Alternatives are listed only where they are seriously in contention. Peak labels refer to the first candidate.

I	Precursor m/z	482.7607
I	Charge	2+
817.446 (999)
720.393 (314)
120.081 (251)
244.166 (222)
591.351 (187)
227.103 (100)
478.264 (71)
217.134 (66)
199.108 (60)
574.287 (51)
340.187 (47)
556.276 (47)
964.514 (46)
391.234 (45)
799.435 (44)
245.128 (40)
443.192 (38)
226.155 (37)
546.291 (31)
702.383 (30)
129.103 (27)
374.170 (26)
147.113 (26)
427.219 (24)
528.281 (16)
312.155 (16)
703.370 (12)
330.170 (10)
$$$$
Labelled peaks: 147.113 y1 +K; 244.166 y2 +P; 391.234 y3 +F; 478.264 y4 +S; 591.351 y5 +L; 720.393 y6 +E; 817.446 y7 +P; 245.128 b2 +FP; 374.170 b3 +E; 574.287 b5 +LS; 129.103 y1-H2O; 226.155 y2-H2O; 702.383 y6-H2O; 703.370 y6-NH3; 799.435 y7-H2O; 556.276 b5-H2O; 217.134 a2; 546.291 a5; 964.514 precursor; 199.108 internal PE-CO; 227.103 internal PE; 340.187 internal PEL; 427.219 internal PELS; 120.081 F immonium
Proposed peptide: FPELSFPK
Est. probability: 99%
Could also be: none
PTMs: none; Theoretical neutral mass: 963.5066 Da; Precursor error: +0.3 ppm; Explained intensity: 97%; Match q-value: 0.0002; Precursor neutral mass: 963.507 Da; Order taken from the database: none

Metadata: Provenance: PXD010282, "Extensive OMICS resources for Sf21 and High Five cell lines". The study's record names Spodoptera frugiperda and Trichoplusia ni. Sample details: strain: High Five; material: cells; extract: tryptic peptides, high pH reversed-phase prefractionated; method: MaxQuant Andromeda peak list, HCD FTMS. Digested with trypsin. Processing: isotope clusters collapsed and converted to charge 1; other peaks left as measured.